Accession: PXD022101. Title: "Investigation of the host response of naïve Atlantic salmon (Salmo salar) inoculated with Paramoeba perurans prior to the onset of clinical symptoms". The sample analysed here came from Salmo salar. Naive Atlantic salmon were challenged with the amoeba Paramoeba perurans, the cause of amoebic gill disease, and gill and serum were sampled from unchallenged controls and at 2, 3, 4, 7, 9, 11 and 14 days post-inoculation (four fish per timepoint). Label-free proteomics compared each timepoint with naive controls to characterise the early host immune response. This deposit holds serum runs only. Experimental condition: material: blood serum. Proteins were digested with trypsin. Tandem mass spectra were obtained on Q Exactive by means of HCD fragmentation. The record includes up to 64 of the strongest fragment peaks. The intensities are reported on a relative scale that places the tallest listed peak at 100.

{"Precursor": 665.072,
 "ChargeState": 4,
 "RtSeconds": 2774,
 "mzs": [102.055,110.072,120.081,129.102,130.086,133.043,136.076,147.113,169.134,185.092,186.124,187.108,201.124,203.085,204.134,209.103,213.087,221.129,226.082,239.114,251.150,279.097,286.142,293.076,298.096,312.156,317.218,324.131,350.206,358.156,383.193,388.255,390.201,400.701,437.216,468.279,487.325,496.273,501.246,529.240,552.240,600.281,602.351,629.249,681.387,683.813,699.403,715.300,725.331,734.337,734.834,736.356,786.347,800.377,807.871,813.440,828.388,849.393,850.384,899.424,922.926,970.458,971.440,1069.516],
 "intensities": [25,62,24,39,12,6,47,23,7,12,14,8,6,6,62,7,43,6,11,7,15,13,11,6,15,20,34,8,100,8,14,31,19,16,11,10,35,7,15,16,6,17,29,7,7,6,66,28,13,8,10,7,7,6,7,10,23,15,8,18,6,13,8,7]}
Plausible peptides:
* YDLHADIAAVC(cam)HTFTENPDVALGK [99%]
PTMs: carbamidomethylation on C11 | Theoretical neutral mass: 2656.2592 Da | Backbone bonds with an ion: 18 of 23 | Precursor neutral mass: 2656.259 Da | Order taken from the database: Y1-D2, L3-H4, V10-H12, T15-E16
Peak annotations: 147.113 y_1+ | 204.134 y_2+ | 317.218 y_3+ | 388.255 y_4+ | 487.325 y_5+ | 602.351 y_6+ | 699.403 y_7+ | 350.206 y_7++ | 813.440 y_8+ | 279.097 b_2+ | 529.240 b_4+ | 600.281 b_5+ | 715.300 b_6+ | 358.156 b_6++ | 828.388 b_7+ | 899.424 b_8+ | 970.458 b_9+ | 683.813 b_12++ | 734.337 b_13++ | 807.871 b_14++ | 129.102 y_1-H2O+ | 130.086 y_1-NH3+ | 186.124 y_2-H2O+ | 187.108 y_2-NH3+ | 681.387 y_7-H2O+ | 725.331 b_13-H2O++ | 849.393 b_15-H2O++ | 501.246 a_4+ | 185.092 internal PD-CO | 209.103 internal HA | 213.087 internal PD | 239.114 internal HT | 251.150 internal LH | 286.142 internal DVA | 298.096 internal C(cam)H | 312.156 internal PDV | 324.131 internal HAD | 383.193 internal PDVA | 437.216 internal DLHA | 496.273 internal PDVAL | 102.055 immonium E | 110.072 immonium H | 120.081 immonium F | 133.043 immonium C(cam) | 136.076 immonium Y | 734.834 b_13++ 13C